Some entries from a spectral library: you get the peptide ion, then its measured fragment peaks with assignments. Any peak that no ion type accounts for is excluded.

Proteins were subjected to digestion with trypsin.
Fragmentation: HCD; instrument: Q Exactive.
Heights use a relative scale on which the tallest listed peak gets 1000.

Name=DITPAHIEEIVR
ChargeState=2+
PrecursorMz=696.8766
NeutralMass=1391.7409
M/Z	Int.	Ion
102.055	33	immonium E
110.071	368	immonium H
141.102	75	PA-CO internal
158.092	32	y1-NH3
169.097	53	PA internal
171.112	47	TP-CO internal
175.119	240	y1
185.165	43	IV-CO internal
197.128	30	IT-H2O internal
199.107	50	TP internal
201.123	1000	a2
209.103	70	AH internal
213.159	33	IV internal
215.139	61	IT internal
223.155	60	HI-CO internal
229.118	626	b2
243.134	35	IE internal
251.150	58	HI internal
252.133	34	TPA-H2O internal
257.160	37	y2-NH3
270.144	43	TPA internal
274.187	45	y2
306.155	151	PAH internal
312.155	69	b3-H2O
330.165	144	b3
387.270	67	y3
419.239	36	PAHI internal
448.253	639	y7^2
483.771	171	y8^2
516.313	93	y4
523.293	42	y9-H2O^2
532.297	750	y9^2
573.818	36	y10-H2O^2
582.821	279	y10^2
635.313	43	b6
645.355	281	y5
677.322	30	PAHIEE internal
758.439	392	y6
895.498	238	y7
966.535	143	y8
1063.587	704	y9
1164.634	91	y10
Match probability: 99%

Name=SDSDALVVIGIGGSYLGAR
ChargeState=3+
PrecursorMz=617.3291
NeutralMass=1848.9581
M/Z	Int.	Ion
136.076	100	immonium Y
143.118	157	IG-CO internal
158.092	31	y1-NH3
171.113	97	IG internal
175.071	97	a2
175.119	116	y1
185.129	37	AL internal
185.165	106	LV-CO internal
199.144	29	VV internal
203.066	187	b2
213.159	76	LV internal
228.134	27	GIG internal
270.181	49	VIG internal
274.103	104	SDA internal
284.197	51	ALV internal
286.151	42	y3-NH3
300.155	47	DAL internal
303.177	161	y3
383.264	32	ALVV internal
387.115	45	b4-H2O
387.187	95	SDAL internal
389.131	28	DSDA internal
399.223	27	DALV internal
399.232	27	y4-NH3
405.125	49	b4
416.261	119	y4
458.152	62	b5-H2O
476.162	88	b5
571.236	93	b6-H2O
579.325	94	y5
589.246	180	b6
660.318	32	a7
666.357	82	y6
670.304	88	b7-H2O
688.314	239	b7
723.379	290	y7
762.388	41	y8-H2O
769.374	47	b8-H2O
780.399	1000	y8
787.384	94	b8
893.483	129	y9
932.493	29	y10-H2O
950.505	495	y10
957.487	29	b10
1063.589	128	y11
1162.657	40	y12
Match probability: 99%

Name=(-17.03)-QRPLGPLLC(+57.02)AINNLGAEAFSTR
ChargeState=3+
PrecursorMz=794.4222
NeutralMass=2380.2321
M/Z	Int.	Ion
175.119	125	y1
200.139	39	IN-CO internal
211.144	36	PL internal
228.134	65	IN internal
229.093	104	NN internal
232.075	48	C(+57.02)A internal
242.150	49	LGA internal
268.140	130	b2
276.167	39	y2
316.679	50	b6^2
342.177	79	INN internal
345.159	53	LC(+57.02)A internal
363.198	115	y3
373.222	57	b7^2
429.764	80	b8^2
478.277	59	b4
510.267	125	y4
535.299	145	b5
581.304	227	y5
707.370	38	b13-NH3^2
710.346	182	y6
715.882	69	b13^2
716.383	70	b13^2 isotope
717.441	56	a7
745.435	307	b7
772.425	103	b14^2
781.383	152	y7
830.524	88	a8
838.405	1000	y8
858.519	330	b8
951.489	169	y9
1018.550	167	b9
1061.593	132	a10
1065.532	136	y10
1089.587	367	b10
1162.549	99	y11-NH3
1174.676	104	a11
1179.576	226	y11
1202.671	187	b11
1292.659	42	y12
1316.716	79	b12
1402.760	34	a13
1430.758	117	b13
Match probability: 99%

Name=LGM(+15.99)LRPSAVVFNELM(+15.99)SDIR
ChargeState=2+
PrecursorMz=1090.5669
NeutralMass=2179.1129
M/Z	Int.	Ion
158.092	16	y1-NH3
171.113	11	b2
175.119	108	y1
254.150	21	b3-CH4SO
271.176	30	y2-NH3
288.203	677	y2
318.148	23	b3
355.196	11	PSAV internal
403.231	20	y3
473.236	11	y4-NH3
490.261	14	y4
523.335	44	b5-CH4SO
587.333	22	b5
686.384	19	y6-CH4SO
750.380	16	y6
941.527	12	b9
1040.593	12	b10
1058.565	1000	precursor-CH4SO^2
1076.536	15	y9-CH4SO
1081.561	17	precursor-H2O^2
1082.058	33	precursor-NH3^2
1175.603	13	y10-CH4SO
1366.756	21	b13-CH4SO
1430.751	18	b13
1529.798	83	y14-CH4SO
1593.794	44	y14
1828.929	102	b17-CH4SO
1892.922	32	b17
Match probability: 99%